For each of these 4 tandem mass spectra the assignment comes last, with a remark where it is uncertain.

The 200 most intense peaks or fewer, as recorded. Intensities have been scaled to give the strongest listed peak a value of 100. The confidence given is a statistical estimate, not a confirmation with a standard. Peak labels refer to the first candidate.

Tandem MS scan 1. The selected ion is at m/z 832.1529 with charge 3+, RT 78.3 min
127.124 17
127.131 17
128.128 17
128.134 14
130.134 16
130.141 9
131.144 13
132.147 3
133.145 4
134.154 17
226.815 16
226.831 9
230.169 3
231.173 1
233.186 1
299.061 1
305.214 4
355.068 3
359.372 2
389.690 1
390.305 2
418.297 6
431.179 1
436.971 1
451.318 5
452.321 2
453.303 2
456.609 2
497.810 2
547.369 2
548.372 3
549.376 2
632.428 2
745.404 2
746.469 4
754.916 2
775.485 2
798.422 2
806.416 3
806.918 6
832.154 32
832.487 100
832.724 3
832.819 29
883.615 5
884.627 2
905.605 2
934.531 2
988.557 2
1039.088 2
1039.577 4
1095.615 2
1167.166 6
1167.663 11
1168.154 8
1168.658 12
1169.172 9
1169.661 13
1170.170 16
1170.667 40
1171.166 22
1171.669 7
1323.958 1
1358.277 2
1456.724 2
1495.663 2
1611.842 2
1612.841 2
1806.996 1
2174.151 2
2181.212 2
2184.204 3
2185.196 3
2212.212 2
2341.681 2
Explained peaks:
y1 451.318
y2 883.615
y13²⁺ 988.557
y14²⁺ 1039.088
b1 418.297
b3 632.428
b4 746.469
b6 934.531
b13 1611.842
a1 390.305
parent³⁺ 832.154
intact tag 305.214
reporter ion 127.124
reporter ion 127.131
reporter ion 128.128
reporter ion 128.134
reporter ion 130.134
reporter ion 130.141
reporter ion 131.144
reporter ion 132.147
reporter ion 133.145
reporter ion 134.154
y1 13C 452.321
b13 13C 1612.841
First choice: (tmtpro)-ITLNMGVGEAIADK(tmtpro)K(tmtpro) with a sodium ion in place of a proton (+21.982 Da); the site is not settled (0.90)

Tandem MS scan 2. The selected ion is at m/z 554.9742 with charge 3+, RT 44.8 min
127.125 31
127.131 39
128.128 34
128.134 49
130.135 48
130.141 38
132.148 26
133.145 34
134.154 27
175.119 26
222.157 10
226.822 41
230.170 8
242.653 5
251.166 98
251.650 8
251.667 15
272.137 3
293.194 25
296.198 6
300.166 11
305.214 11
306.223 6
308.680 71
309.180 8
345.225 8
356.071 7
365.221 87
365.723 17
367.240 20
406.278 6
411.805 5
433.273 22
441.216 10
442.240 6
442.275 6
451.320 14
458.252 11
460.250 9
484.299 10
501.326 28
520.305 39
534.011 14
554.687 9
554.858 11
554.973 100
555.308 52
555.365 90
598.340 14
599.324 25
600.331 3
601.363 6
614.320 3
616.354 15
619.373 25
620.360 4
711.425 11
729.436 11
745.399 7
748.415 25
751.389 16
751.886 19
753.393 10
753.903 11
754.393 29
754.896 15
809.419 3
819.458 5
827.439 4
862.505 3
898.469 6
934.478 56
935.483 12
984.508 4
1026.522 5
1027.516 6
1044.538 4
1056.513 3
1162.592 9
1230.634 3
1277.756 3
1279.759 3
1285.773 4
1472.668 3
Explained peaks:
y1 175.119
y4 501.326
y4²⁺ 251.166
y5 616.354
y5²⁺ 308.680
y6 729.436
y6²⁺ 365.221
y8²⁺ 458.252
y9 1044.538
y11 1230.634
b1 433.273
b2 520.305
b3 619.373
b4 748.415
b5 819.458
b6 934.478
b8 1162.592
y4-NH3 484.299
y4-NH3²⁺ 242.653
y5-NH3 599.324
y5-NH3²⁺ 300.166
y7-NH3 827.439
y8-NH3 898.469
y9-NH3 1027.516
b3-H2O 601.363
parent³⁺ 554.973
internal N(deam)GLR 442.240
intact tag 305.214
reporter ion 127.125
reporter ion 127.131
reporter ion 128.128
reporter ion 128.134
reporter ion 130.135
reporter ion 130.141
reporter ion 132.148
reporter ion 133.145
reporter ion 134.154
y4²⁺ 13C 251.667
y5²⁺ 13C 309.180
y6²⁺ 13C 365.723
parent³⁺ 13C 555.308
y5-NH3 13C 600.331
b6 13C 935.483
First choice: (tmtpro)-QSVEADIN(deam)GLRR (0.99)

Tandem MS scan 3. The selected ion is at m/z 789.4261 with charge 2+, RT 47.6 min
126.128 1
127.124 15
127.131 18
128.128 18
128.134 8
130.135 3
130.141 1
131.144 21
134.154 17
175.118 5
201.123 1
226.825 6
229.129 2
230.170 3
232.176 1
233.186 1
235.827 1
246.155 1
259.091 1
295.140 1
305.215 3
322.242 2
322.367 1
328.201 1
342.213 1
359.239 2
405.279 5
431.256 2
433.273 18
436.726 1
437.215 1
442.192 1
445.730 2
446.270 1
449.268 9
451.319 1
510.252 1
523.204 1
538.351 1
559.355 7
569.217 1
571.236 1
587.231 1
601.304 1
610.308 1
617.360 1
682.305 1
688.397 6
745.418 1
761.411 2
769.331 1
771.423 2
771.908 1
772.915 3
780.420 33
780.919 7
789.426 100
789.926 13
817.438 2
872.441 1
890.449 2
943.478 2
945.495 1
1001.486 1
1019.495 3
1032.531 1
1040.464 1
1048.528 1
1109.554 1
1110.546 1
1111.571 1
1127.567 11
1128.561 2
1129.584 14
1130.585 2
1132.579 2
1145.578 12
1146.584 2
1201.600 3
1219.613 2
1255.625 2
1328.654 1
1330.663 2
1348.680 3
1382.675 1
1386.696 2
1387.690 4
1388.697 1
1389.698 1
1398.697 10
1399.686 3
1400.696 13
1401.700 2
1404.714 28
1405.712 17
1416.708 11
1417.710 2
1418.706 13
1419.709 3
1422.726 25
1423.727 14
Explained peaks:
y1 175.118
y2 246.155
y3 359.239
y4 446.270
y5 559.355
y6 688.397
y7 817.438
y8 945.495
y9 1032.531
y10 1145.578
b1 433.273
b4 761.411
b5 890.449
b6 1019.495
b7 1132.579
b8 1219.613
y2-NH3 229.129
y3-NH3 342.213
y10-H2O 1127.567
b5-H2O 872.441
b6-H2O 1001.486
b8-H2O 1201.600
b10-NH3 1386.696
a1 405.279
parent-H2O²⁺ 780.420
parent²⁺ 789.426
internal LS 201.123
internal EE 259.091
internal P(ox)SQEE 587.231
intact tag 305.215
reporter ion 126.128
reporter ion 127.124
reporter ion 127.131
reporter ion 128.128
reporter ion 128.134
reporter ion 130.135
reporter ion 130.141
reporter ion 131.144
reporter ion 134.154
parent-H2O²⁺ 13C 780.919
parent²⁺ 13C 789.926
y10 13C 1146.584
First choice: (tmtpro)-QP(ox)SQEELSIAR (0.65)

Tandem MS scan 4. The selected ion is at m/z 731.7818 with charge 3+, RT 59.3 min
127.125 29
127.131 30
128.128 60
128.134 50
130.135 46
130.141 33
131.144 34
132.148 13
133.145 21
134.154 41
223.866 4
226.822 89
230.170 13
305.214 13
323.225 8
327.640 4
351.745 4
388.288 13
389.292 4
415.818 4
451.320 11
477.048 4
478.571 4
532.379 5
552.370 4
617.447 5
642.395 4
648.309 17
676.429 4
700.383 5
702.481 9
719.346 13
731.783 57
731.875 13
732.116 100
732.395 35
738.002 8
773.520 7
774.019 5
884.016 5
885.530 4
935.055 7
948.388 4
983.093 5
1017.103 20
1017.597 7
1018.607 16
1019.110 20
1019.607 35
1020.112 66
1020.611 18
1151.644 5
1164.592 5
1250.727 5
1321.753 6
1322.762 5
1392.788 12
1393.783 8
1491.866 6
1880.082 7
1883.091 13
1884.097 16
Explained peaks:
y6 648.309
y7 719.346
y8 1151.644
y9 1250.727
y10 1321.753
y11 1392.788
y12 1491.866
b4 702.481
b4²⁺ 351.745
b9²⁺ 738.002
b10²⁺ 773.520
parent³⁺ 731.783
intact tag 305.214
reporter ion 127.125
reporter ion 127.131
reporter ion 128.128
reporter ion 128.134
reporter ion 130.135
reporter ion 130.141
reporter ion 131.144
reporter ion 132.148
reporter ion 133.145
reporter ion 134.154
parent³⁺ 13C 732.116
b10²⁺ 13C 774.019
y10 13C 1322.762
y11 13C 1393.783
First choice: GIVK(tmtpro)VAAVK(tmtpro)APGFGDR (0.90)

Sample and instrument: The protease here was trypsin. The spectra were recorded on Orbitrap Fusion Lumos.